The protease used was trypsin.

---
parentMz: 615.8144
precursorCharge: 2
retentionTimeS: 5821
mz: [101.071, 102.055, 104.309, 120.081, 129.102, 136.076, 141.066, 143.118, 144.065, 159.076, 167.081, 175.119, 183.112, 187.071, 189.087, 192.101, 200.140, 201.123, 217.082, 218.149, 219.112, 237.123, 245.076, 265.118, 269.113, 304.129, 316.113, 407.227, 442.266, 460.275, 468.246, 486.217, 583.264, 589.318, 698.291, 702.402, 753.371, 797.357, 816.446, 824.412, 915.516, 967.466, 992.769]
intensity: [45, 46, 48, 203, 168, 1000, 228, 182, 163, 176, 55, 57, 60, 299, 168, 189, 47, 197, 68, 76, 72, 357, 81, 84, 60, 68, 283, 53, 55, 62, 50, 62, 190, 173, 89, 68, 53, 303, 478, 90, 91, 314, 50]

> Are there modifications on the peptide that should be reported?
No, none to report.

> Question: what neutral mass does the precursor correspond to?
Result 1229.614 Da; calc: (m/z − 1.00728) × 2.

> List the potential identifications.
1. ADEVNLEELAK (99%)

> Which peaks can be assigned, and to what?
| m/z | ion |
|---|---|
| 218.149 | y2 |
| 460.275 | y4 |
| 589.318 | y5 |
| 702.402 | y6 |
| 816.446 | y7 |
| 915.516 | y8 |
| 187.071 | b2 |
| 316.113 | b3 |
| 129.102 | y1-H2O |
| 200.140 | y2-H2O |
| 201.123 | y2-NH3 |
| 442.266 | y4-H2O |
| 159.076 | a2 |
| 486.217 | int NLEE |
| 102.055 | immonium E |

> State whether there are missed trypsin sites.
Missed sites: 0.

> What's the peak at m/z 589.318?
m/z 589.318 represents y5, namely the last 5 residues (EELAK), charge 1+.

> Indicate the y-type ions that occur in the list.
y2, y4, y5, y6, y7 and y8.